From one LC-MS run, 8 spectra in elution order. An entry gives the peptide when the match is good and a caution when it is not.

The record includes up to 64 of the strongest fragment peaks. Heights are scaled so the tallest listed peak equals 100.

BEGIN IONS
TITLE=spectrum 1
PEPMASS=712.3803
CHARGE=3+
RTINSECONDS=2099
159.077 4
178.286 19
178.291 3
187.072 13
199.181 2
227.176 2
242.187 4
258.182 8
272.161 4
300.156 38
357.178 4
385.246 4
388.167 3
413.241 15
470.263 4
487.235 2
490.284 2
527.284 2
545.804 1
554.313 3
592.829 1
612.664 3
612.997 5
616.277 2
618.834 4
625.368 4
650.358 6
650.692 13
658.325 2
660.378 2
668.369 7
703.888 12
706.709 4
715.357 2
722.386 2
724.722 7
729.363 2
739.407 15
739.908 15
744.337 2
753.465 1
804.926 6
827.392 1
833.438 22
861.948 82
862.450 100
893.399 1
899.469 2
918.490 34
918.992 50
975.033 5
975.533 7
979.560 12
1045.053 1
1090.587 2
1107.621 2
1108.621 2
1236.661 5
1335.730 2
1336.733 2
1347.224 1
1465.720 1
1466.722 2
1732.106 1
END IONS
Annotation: none made
Ranking: unknown

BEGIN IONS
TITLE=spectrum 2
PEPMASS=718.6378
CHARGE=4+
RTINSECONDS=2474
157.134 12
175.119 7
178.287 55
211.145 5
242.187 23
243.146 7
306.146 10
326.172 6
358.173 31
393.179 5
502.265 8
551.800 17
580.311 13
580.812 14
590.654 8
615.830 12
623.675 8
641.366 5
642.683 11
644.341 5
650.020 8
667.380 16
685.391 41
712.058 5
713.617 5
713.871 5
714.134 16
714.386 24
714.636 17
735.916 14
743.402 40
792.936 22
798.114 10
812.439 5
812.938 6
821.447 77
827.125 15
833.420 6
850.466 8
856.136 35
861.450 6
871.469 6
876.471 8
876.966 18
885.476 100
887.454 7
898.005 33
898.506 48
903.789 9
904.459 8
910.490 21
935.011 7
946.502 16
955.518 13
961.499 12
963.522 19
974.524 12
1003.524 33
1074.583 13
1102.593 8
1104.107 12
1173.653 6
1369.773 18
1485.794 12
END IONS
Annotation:
* 885.476 = y17 2+
* 821.447 = y15 2+
* 685.391 = y12 2+
* 856.136 = y26 3+
* 1003.524 = b11
* 714.386 = precursor-NH3 4+
* 242.187 = internal IK
* 792.936 = y14 2+
* 910.490 = y27 3+
* 963.522 = y19 2+
* 876.966 = y17-NH3 2+
* 1369.773 = y12
* 551.800 = b12 2+
* 714.636 = precursor-NH3 4+ 13C
* 714.134 = precursor-H2O 4+
* 946.502 = b10
* 827.125 = y25 3+
* 735.916 = y13 2+
* 580.812 = b13 2+ 13C
* 1074.583 = y9
* 580.311 = b13 2+
* 615.830 = b14 2+
* 961.499 = y8
* 1104.107 = y22 2+
* 642.683 = y19 3+
* 798.114 = y24 3+
* 306.146 = b3
* 623.675 = y18 3+
* 876.471 = y17-H2O 2+
* 590.654 = y17 3+
* 1102.593 = b12
* 502.265 = b11 2+
* 935.011 = y18 2+
* 175.119 = y1
* 1173.653 = y10
* 812.938 = y15-NH3 2+
* 833.420 = b9
* 812.439 = y15-H2O 2+
* 644.341 = b15 2+
* 393.179 = b4
Ranking:
* AAYSSGKPAIGVGAGNTPVVIDE[+14.0157]TADIKR [0.45]
* AAYSSGKPAIGVGAGNTPVVID[+14.0157]ETADIKR [0.20]
* AAYSSGKPAIGVGAGNTPVVIDETAD[+14.0157]IKR [0.20]
* AAYSSGKPAIGVGAGNTPVVIDETADIK[+14.0157]R [0.05]
* another sequence or form [0.10]
Protein: Bifunctional aldehyde-alcohol dehydrogenase AdhE (adhE, P0A9Q8)
Species: Escherichia coli

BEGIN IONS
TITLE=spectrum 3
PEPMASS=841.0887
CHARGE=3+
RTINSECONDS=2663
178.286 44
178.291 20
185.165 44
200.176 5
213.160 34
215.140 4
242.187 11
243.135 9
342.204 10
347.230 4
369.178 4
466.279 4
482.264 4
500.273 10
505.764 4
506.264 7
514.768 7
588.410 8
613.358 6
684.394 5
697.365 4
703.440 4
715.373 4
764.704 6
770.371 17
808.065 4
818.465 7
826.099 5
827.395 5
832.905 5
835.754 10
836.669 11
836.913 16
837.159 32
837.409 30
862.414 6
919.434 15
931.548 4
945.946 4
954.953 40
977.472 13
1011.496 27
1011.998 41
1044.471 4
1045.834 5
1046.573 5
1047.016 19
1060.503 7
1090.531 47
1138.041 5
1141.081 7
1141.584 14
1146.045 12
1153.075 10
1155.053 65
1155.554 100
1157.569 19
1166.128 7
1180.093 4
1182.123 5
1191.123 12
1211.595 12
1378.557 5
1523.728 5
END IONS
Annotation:
* 1155.554 = y22 2+ 13C
* 1155.053 = y22 2+
* 1090.531 = y21 2+
* 185.165 = a2
* 1011.998 = y19 2+ 13C
* 954.953 = y18 2+
* 213.160 = b2
* 1011.496 = y19 2+
* 1047.016 = y20 2+
* 770.371 = y22 3+
* 919.434 = y17 2+
* 1146.045 = y22-H2O 2+
* 1211.595 = y23 2+
* 242.187 = internal LK
* 500.273 = b5
* 342.204 = b3
* 243.135 = internal LE
* 588.410 = y5
* 818.465 = y7
* 613.358 = b6
* 862.414 = y16 2+
* 1046.573 = y9
* 1523.728 = y14
* 684.394 = b7
* 347.230 = y3
* 215.140 = internal LE-CO
* 482.264 = b5-H2O
* 931.548 = y8
* 703.440 = y6
* 808.065 = y23 3+
* 466.279 = y8 2+
* 945.946 = y18-H2O 2+
Ranking:
* VLESAIANAEHN[-17.0265]DGADIDDLKVTK [0.65]
* another sequence or form [0.35]

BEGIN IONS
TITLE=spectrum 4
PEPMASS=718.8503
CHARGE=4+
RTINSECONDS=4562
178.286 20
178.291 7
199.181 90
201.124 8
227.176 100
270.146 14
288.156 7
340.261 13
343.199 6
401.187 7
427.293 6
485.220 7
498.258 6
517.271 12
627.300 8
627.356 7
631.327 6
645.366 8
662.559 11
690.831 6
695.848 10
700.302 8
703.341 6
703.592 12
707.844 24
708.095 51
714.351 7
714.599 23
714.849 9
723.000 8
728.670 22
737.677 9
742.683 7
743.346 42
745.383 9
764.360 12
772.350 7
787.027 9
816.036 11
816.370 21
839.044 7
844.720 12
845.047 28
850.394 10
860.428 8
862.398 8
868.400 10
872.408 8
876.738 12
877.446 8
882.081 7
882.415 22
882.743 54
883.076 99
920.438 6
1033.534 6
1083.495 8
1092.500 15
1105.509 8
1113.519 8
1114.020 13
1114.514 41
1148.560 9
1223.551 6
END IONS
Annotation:
* 227.176 = b2
* 883.076 = y24 3+ 13C
* 199.181 = a2
* 882.743 = y24 3+
* 743.346 = y20 3+
* 1114.514 = y20 2+
* 845.047 = y23 3+
* 714.599 = precursor-NH3 4+
* 816.370 = y22 3+ 13C
* 270.146 = internal LSS-H2O
* 340.261 = b3
* 764.360 = y6
* 517.271 = y9 2+
* 816.036 = y22 3+
* 695.848 = y12 2+
* 1148.560 = y10
* 714.849 = precursor-NH3 4+ 13C
* 745.383 = y13 2+
* 787.027 = y21 3+
* 645.366 = b6
* 877.446 = y7
* 872.408 = y15 2+
* 1105.509 = y20-H2O 2+
* 627.300 = y5
* 201.124 = internal LS
* 288.156 = internal LSS
* 627.356 = b6-H2O
* 485.220 = internal PGC[+57.0215]AV
* 714.351 = precursor-H2O 4+
* 920.438 = y25 3+
* 1033.534 = y9
* 427.293 = b4
* 631.327 = y11 2+
* 1223.551 = y22 2+
* 498.258 = y4
Ranking:
* ILLSSMPGC[+57.0215]AVTEVEIDGVLHEYSTK + an aluminium ion in place of three protons (+23.958 Da) (site open) [0.90]
Protein: DNA-directed RNA polymerase subunit alpha (rpoA, P0A7Z6)
Species: Escherichia coli

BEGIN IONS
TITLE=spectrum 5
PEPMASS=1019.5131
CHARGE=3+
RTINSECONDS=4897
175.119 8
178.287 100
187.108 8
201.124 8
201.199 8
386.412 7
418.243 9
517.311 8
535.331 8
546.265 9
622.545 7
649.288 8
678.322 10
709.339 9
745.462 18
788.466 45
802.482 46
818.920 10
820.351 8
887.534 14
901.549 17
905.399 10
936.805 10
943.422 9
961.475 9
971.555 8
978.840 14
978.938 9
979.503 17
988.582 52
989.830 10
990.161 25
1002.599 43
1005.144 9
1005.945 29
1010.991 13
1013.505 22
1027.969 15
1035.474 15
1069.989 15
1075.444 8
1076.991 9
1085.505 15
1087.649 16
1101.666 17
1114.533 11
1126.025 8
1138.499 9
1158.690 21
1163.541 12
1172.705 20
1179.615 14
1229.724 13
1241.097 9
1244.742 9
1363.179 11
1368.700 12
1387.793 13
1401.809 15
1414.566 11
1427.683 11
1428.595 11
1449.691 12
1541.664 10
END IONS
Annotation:
* 988.582 = y10
* 788.466 = y8
* 1013.505 = precursor-H2O 3+
* 1158.690 = y12
* 1087.649 = y11
* 1085.505 = b19 2+
* 887.534 = y9
* 1229.724 = y13
* 1387.793 = y15
* 1163.541 = b21 2+
* 1428.595 = b11
* 1541.664 = b12
* 905.399 = b7-H2O
* 1076.991 = b19-NH3 2+
* 1126.025 = b20-H2O 2+
* 175.119 = y1
* 971.555 = y10-NH3
* 517.311 = y5
Ranking:
* YRNEIC[+57.0215]SFND[+14.0157]DIQGTAAVTVGTLIAASR [0.15]
* YRNEIC[+57.0215]SFNDD[+14.0157]IQGTAAVTVGTLIAASR [0.15]
* YRNE[+14.0157]IC[+57.0215]SFNDDIQGTAAVTVGTLIAASR [0.05]
* another sequence or form [0.65]

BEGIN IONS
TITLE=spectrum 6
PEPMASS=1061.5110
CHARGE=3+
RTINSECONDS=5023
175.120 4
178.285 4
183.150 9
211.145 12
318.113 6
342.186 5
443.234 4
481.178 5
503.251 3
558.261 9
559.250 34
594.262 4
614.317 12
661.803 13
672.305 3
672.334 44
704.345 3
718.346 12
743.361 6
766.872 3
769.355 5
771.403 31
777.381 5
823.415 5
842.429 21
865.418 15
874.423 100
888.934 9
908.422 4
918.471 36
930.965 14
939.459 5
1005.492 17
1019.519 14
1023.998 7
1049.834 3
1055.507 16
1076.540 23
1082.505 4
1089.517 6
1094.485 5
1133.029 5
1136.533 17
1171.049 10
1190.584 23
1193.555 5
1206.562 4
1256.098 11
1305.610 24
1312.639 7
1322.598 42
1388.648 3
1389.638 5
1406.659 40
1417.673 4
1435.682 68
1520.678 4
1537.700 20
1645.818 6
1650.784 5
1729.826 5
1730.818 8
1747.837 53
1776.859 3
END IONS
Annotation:
* 874.423 = y16 2+
* 1435.682 = b12
* 1747.837 = y16
* 672.334 = y6
* 1322.598 = b11
* 1406.659 = y13
* 918.471 = y8
* 559.250 = y5
* 771.403 = y7
* 1305.610 = y12
* 1190.584 = y11
* 1076.540 = y10
* 842.429 = b7
* 1537.700 = y14
* 1136.533 = b9
* 1005.492 = b8
* 1055.507 = precursor-H2O 3+
* 865.418 = y16-H2O 2+
* 930.965 = y17 2+
* 1019.519 = y9
* 661.803 = b11 2+
* 718.346 = b12 2+
* 614.317 = b5
* 211.145 = internal IP
* 1256.098 = b22 2+
* 1171.049 = y21 2+
* 888.934 = b15 2+
* 183.150 = internal IP-CO
* 558.261 = internal PLMTD
* 1730.818 = y16-NH3
* 1023.998 = y19 2+
* 1312.639 = b23 2+
* 743.361 = b6
* 1089.517 = y20 2+
* 1645.818 = b14
* 318.113 = internal MGE
* 1193.555 = b10
* 342.186 = internal PLM
* 1729.826 = y16-H2O
* 1133.029 = b20 2+
* 769.355 = y14 2+
* 1650.784 = y15
* 481.178 = internal YMGE
* 939.459 = b16 2+
* 823.415 = b14 2+
* 1206.562 = b21 2+
* 1082.505 = b19 2+
* 1417.673 = b12-H2O
* 175.120 = y1
* 443.234 = internal PLMT
* 1520.678 = y14-NH3
* 672.305 = internal PLMTDN
* 766.872 = b13 2+
* 1388.648 = y13-H2O
* 1776.859 = b15
* 503.251 = b8 2+
Ranking:
* DIKEQEVYMGEIPLMTDNGTFVIN[-17.0265]GTER [0.65]
* another sequence or form [0.35]

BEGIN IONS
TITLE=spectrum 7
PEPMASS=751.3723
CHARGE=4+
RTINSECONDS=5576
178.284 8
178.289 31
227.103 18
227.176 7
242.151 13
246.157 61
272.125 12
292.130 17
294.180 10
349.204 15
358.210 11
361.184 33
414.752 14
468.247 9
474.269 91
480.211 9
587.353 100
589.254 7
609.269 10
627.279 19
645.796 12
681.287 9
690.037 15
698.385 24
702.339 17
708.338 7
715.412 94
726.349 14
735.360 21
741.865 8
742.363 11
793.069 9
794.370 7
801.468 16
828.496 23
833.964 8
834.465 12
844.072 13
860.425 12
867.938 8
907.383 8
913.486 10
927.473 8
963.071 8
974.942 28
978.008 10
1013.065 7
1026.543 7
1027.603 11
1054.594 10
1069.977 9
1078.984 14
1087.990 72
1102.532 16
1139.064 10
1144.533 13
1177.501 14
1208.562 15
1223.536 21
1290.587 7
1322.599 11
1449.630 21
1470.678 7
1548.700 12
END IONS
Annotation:
* 587.353 = y5
* 715.412 = y6
* 474.269 = y4
* 1087.990 = b19 2+
* 246.157 = y2
* 361.184 = y3
* 974.942 = b17 2+
* 698.385 = y6-NH3
* 828.496 = y7
* 627.279 = b5
* 227.103 = internal PE
* 292.130 = internal TW[+3.9949]
* 349.204 = y6-H2O 2+
* 1208.562 = b21 2+
* 1078.984 = b19-H2O 2+
* 414.752 = y7 2+
* 726.349 = b6
* 1144.533 = b20 2+
* 242.151 = internal IQ
* 272.125 = b3-H2O
* 358.210 = y6 2+
* 609.269 = b5-H2O
* 1054.594 = y9
* 1139.064 = y20 2+
* 294.180 = y5 2+
* 480.211 = b4
* 468.247 = internal PEIQ
* 867.938 = y15 2+
* 708.338 = b6-H2O
* 227.176 = internal II
* 794.370 = b14-H2O 2+
Ranking:
* STTW[+3.9949]FVGADWLAEHIDDPEIQIIDAR [0.40]
* another sequence or form [0.60]

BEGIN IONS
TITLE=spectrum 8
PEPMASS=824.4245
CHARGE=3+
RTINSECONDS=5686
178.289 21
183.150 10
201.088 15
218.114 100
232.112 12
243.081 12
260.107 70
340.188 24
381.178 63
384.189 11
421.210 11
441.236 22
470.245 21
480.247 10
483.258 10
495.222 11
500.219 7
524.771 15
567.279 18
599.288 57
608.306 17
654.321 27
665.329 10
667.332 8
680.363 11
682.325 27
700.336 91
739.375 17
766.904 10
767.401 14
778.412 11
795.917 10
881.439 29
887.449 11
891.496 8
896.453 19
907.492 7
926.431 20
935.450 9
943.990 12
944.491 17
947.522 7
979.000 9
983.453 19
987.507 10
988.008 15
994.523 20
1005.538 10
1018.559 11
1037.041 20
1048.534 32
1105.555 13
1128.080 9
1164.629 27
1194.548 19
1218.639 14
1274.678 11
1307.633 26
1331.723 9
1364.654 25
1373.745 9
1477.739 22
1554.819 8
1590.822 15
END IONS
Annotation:
* 218.114 = y2
* 700.336 = b6
* 260.107 = b2
* 381.178 = y3
* 599.288 = b5
* 881.439 = y8
* 682.325 = b6-H2O
* 1164.629 = y11
* 1307.633 = b12
* 1364.654 = b13
* 340.188 = internal PIE
* 1477.739 = b14
* 441.236 = internal PIET
* 470.245 = b4
* 926.431 = b8
* 994.523 = y9
* 983.453 = b9
* 1194.548 = b11
* 567.279 = y5
* 608.306 = internal PEGPNI
* 1590.822 = b15
* 201.088 = y2-NH3
* 767.401 = y7
* 232.112 = a2
* 421.210 = internal SVYA
* 680.363 = y6
* 495.222 = internal PEGPN
* 480.247 = y4
* 1373.745 = y13-H2O
* 667.332 = internal PIETPE
* 500.219 = internal C[+57.0215]PIE
Ranking:
* VC[+57.0215]PIETPEGPNIGLINSLSVYAQ [0.99]
PTMs: carbamidomethylation on C2
Formula: C109H175N27O36S
Bonds covered: 17 of 22
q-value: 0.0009
Protein: DNA-directed RNA polymerase subunit beta (rpoB, P0A8V4)
Species: Escherichia coli
Specificity: one end was not made by the enzyme

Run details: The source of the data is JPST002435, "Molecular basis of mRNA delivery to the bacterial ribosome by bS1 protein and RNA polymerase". The sample analysed here came from Escherichia coli. Conditions of this sample: fraction: peptide SEC fraction 7. The peptides come from proteins digested with trypsin. Measured on Orbitrap Fusion Lumos (HCD).